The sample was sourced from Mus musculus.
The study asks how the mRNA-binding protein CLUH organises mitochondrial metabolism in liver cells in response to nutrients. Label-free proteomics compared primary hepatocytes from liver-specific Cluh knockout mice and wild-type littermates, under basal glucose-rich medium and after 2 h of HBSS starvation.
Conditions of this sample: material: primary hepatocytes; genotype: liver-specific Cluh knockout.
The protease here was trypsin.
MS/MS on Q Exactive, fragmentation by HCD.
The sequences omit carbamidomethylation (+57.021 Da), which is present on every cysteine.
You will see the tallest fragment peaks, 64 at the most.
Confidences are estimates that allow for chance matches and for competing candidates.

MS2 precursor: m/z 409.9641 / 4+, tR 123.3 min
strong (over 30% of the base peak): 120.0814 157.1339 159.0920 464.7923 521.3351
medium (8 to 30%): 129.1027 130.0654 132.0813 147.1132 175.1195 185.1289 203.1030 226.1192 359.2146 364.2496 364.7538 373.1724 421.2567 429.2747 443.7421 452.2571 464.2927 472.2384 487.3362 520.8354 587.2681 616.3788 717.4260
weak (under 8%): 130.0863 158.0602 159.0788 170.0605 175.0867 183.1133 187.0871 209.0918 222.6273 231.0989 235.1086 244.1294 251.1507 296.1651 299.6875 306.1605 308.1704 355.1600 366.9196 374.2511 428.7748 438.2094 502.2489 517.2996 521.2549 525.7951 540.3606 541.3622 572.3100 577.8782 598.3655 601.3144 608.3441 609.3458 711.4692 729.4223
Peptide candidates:
1) DKEVDFWTELRAK (0.99)
Modifications: none | Chemical formula: C74H113N19O23 | Error: +1.0 ppm | Backbone bonds with an ion: 10 of 12 | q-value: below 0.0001 | From protein: Liver carboxylesterase 1 (Ces1, Q8VCC2) | Stretches of unproven order: D1-K2, R11-A12
Fragment assignments: 120.0814 immonium F, 129.1027 y1-H2O, 130.0863 y1-NH3, 147.1132 y1, 159.0920 immonium W, 187.0871 b3++, 203.1030 internal TE-CO, 226.1192 b2-H2O, 231.0989 internal TE, 244.1294 b2, 299.6875 y5-H2O++, 355.1600 b3-H2O, 359.2146 y6++, 373.1724 b3, 374.2511 y3, 443.7421 y7-NH3++, 452.2571 y7++, 472.2384 b4, 487.3362 y4, 525.7951 y8++, 587.2681 b5, 598.3655 y5-H2O, 616.3788 y5, 717.4260 y6